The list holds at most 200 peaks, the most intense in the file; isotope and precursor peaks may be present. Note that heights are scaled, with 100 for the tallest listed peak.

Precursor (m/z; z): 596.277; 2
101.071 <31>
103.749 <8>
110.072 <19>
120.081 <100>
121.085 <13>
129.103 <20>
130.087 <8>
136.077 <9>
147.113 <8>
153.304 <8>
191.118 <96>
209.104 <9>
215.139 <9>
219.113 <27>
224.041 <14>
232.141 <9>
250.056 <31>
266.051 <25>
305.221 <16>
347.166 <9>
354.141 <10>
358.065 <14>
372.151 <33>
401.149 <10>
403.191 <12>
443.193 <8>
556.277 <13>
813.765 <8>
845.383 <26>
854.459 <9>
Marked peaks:
- y3 +HTD, 372.151
- y4 +A, 443.193
- y5 +L, 556.277
- y8 +GTM, 845.383
- b2 +AF, 219.113
- b3 +Q, 347.166
- y3-H2O, 354.141
- a2, 191.118
- internal AH, 209.104
- imm Q, 101.071
- imm H, 110.072
- imm F, 120.081
- imm F M+1, 121.085
Assignment: AFQGTMLAHTD
Probability: 99%
Could also be: -
Elemental formula: C51H78N14O17S
Matched intensity: 64%
Protein: Glucose-6-phosphate isomerase (pgi, P80860)
Position in protein: 365-375
Species: Bacillus subtilis
Precursor neutral mass: 1190.539 Da
Cleavage: one end was not made by the enzyme
Residues the ladder does not order: A1-F2, G4-M6, H9-D11

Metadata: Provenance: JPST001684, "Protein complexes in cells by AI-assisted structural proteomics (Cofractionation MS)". Taxonomy: Bacillus subtilis subsp. subtilis str. 168. Recorded for this sample: strain: 168. The protein sample was treated with trypsin for digestion. These spectra were measured on Q Exactive.